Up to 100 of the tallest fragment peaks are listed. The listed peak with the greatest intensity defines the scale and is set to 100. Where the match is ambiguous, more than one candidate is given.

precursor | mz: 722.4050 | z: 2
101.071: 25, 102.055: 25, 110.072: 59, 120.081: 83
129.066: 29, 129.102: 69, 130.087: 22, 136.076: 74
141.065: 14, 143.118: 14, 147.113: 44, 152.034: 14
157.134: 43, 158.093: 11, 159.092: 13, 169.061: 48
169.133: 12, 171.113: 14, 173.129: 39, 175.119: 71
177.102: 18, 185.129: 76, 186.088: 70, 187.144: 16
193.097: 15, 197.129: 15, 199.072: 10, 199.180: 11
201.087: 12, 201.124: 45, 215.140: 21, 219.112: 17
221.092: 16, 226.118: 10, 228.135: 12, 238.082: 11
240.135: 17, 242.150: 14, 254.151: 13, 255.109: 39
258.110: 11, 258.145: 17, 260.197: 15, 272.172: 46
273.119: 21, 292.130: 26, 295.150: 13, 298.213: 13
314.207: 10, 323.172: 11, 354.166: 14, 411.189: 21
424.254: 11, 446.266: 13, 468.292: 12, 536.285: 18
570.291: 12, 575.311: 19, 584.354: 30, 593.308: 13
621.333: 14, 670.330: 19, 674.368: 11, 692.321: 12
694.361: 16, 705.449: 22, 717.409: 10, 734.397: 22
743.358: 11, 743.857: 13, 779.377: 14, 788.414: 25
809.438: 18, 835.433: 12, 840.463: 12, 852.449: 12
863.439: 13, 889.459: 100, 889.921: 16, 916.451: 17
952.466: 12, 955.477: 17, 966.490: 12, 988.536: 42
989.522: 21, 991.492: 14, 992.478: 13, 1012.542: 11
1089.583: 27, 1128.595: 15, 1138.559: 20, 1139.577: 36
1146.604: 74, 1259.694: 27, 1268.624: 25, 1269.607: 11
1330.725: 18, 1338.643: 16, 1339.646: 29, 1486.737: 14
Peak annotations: 889.46 -> y8 | 185.13 -> b2 | 1146.60 -> y11 | 129.10 -> y1-H2O | 147.11 -> y1 | 157.13 -> a2 | 988.54 -> y9 | 1089.58 -> y10 | 1259.69 -> y12 | 102.06 -> imm. E | 788.41 -> y7 | 130.09 -> y1-NH3 | 575.31 -> y5 | 536.29 -> y10-H2O²⁺ | 1330.73 -> y13 | 258.15 -> internal GTV | 240.14 -> internal GTV-H2O | 1128.60 -> y11-H2O | 242.15 -> internal ALG | 621.33 -> y12-H2O²⁺ | 446.27 -> y4 | 298.21 -> b3 | 674.37 -> y6
First choice: IALGTVTNVEEAVK, probability 99%
Share of listed intensity explained: 31%
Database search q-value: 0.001
Species: Homo sapiens
Peptide ends: one end was not made by the enzyme
Order not shown by the fragments: E11-V13

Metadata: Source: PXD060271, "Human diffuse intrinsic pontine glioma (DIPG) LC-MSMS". Taxon: Homo sapiens. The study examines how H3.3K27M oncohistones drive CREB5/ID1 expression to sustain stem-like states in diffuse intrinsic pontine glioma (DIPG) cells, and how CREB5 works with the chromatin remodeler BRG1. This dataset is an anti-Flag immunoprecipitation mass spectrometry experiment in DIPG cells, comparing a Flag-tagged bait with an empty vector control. Recorded for this sample: material: cells; extract: anti-Flag immunoprecipitation. Digestion enzyme: trypsin. The instrument was Q Exactive HF, and the fragmentation method was HCD.